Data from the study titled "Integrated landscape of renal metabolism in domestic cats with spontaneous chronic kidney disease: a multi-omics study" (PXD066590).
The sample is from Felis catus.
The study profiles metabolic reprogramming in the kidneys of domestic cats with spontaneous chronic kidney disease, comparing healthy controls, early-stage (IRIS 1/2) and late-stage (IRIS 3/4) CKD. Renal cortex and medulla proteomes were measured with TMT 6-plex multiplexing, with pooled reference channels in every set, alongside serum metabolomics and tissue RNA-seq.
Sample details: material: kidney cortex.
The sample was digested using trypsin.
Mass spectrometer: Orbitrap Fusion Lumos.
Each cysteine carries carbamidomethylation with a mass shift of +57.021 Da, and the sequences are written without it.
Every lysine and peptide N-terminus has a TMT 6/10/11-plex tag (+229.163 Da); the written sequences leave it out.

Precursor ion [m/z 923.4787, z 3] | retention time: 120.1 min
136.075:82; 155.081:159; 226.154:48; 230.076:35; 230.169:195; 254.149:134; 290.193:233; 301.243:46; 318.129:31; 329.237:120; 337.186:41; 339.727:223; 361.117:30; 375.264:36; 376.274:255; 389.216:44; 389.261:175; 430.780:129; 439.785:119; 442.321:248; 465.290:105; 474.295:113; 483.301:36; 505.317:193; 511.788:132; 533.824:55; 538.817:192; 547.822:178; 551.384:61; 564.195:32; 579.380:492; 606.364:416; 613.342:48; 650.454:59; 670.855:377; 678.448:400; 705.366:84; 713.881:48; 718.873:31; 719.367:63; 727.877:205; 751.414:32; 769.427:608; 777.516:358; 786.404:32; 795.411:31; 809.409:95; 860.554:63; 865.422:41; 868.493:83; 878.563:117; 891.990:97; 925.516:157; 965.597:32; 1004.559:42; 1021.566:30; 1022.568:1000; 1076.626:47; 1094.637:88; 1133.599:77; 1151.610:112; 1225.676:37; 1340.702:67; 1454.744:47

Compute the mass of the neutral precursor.
With 1.00728 as the proton mass, (m/z − 1.00728) × 3 = 2767.414 Da.

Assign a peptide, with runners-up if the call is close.
* VIHVVTSEMDNYEPGVYTEK [near certain, 99%]

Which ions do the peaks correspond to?
1022.568 y7; 769.427 y4; 579.380 b3; 606.364 y3; 678.448 b4; 670.855 b10^2; 777.516 b5; 376.274 y1; 442.321 b2; 290.193 b3^2; 339.727 b4^2; 727.877 b11^2; 230.169 tag ion; 505.317 y2; 538.817 b8-H2O^2; 547.822 b8^2; 389.261 b5^2; 155.081 int PG; 925.516 y6; 254.149 int PGV; 511.788 y7^2; 430.780 b6-H2O^2; 329.237 b1; 439.785 b6^2; 878.563 b6; 474.295 b7-H2O^2; 1151.610 y8; 809.409 b12^2; 1094.637 b8; 868.493 y5; 136.075 imm(Y); 1133.599 y8-H2O; 1340.702 b10; 860.554 b6-H2O; 719.367 b11-NH3^2; 551.384 a3; 650.454 a4; 613.342 b9^2; 1076.626 b8-H2O; 1454.744 b11; 301.243 a1; 1004.559 y7-H2O; 865.422 b13-NH3^2; 1225.676 b9; 483.301 b7^2; 230.076 int DN; 751.414 y4-H2O; 965.597 b7; 718.873 b11-H2O^2; 318.129 int TSE; 361.117 int MDN

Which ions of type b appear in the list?
b1, b2, b3, b4, b5, b6, b7, b8, b9, b10, b11 and b12.

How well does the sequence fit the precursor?
The computed m/z is 923.4788; the error is therefore -0.1 ppm.

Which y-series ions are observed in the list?
y1, y2, y3, y4, y5, y6, y7 and y8.

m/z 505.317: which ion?
The signal at m/z 505.317 is annotated y2: the last 2 residues (EK), charge 1+.